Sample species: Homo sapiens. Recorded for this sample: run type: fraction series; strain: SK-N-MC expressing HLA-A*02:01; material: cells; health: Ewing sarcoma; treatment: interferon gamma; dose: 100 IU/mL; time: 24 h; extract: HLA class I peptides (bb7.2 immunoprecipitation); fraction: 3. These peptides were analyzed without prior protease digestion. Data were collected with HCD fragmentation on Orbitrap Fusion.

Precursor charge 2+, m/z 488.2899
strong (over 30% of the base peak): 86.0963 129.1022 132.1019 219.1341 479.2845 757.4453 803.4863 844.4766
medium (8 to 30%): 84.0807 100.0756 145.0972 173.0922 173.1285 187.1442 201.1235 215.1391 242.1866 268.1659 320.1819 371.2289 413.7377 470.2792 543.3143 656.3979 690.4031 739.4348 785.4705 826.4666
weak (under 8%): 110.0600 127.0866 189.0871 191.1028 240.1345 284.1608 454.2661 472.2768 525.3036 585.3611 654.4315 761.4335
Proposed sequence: ATLKELTSL, fair, 70%; KIETALTSL, speculative, 25%
More than one sequence is compatible with the scan.
Assignments (best match):
84.0807,imm(K-NH3)
86.0963,imm(L/I)
132.1019,y1
145.0972,a2
173.0922,b2
187.1442,int. TL-CO
189.0871,int. TS
201.1235,y2-H2O
215.1391,int. TL
219.1341,y2
242.1866,int. LK
268.1659,b3-H2O
320.1819,y3
371.2289,int. LKE
413.7377,b8-H2O^2
472.2768,int. TLKE
479.2845,precursor-H2O^2
525.3036,b5-H2O
543.3143,b5
656.3979,b6
690.4031,y6
739.4348,b7-H2O
757.4453,b7
785.4705,y7-H2O
803.4863,y7
826.4666,b8-H2O
844.4766,b8